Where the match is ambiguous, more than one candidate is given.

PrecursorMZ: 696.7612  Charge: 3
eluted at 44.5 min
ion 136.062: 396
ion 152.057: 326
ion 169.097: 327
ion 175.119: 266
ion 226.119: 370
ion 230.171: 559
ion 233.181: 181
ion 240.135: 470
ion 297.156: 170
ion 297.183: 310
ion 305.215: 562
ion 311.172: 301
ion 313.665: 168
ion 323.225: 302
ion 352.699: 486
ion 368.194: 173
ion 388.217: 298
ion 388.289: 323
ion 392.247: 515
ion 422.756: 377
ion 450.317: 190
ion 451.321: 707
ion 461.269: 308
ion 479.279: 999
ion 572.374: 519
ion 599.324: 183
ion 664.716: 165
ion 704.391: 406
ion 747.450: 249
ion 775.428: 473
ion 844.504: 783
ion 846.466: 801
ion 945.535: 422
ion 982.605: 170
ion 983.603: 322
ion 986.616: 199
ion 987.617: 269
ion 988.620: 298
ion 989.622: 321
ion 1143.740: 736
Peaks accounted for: y1 +K(tmtpro) 451.321, y4 +PYK(tmtpro) 1143.740, y4²⁺ 572.374, b1 +(tmtpro)-S 392.247, b2 +S 479.279, b4 +PQ 704.391, b5 +A 775.428, b6 +A 846.466, b7 +V 945.535, b2-H2O 461.269, int PQA 297.156, int PQAA 368.194, whole tag 305.215
Top hit: (tmtpro)-SSPQAAVPYK(tmtpro)K(tmtpro) (0.99)
Modified residues: a TMTpro tag on the N-terminus, a TMTpro tag on K10 and a TMTpro tag on K11
Explained intensity: 44%
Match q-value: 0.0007
Organism: Mus musculus
Observed mass: 2087.262 Da

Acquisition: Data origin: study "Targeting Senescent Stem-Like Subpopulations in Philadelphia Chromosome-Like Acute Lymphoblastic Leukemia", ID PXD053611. Taxon: Mus musculus. Sample conditions: run type: fraction series; material: leukemia cells from xenograft; health: CRLF2-rearranged Ph-like B-cell acute lymphoblastic leukemia; treatment: ruxolitinib in vivo; extract: TiO2 phosphopeptide enrichment; mixed channels: ruxolitinib 0, 3, 7, 28, 56 days in two xenograft models; fraction: 3. The proteins had been digested by trypsin. Instrument = Q Exactive HF; fragmentation = HCD.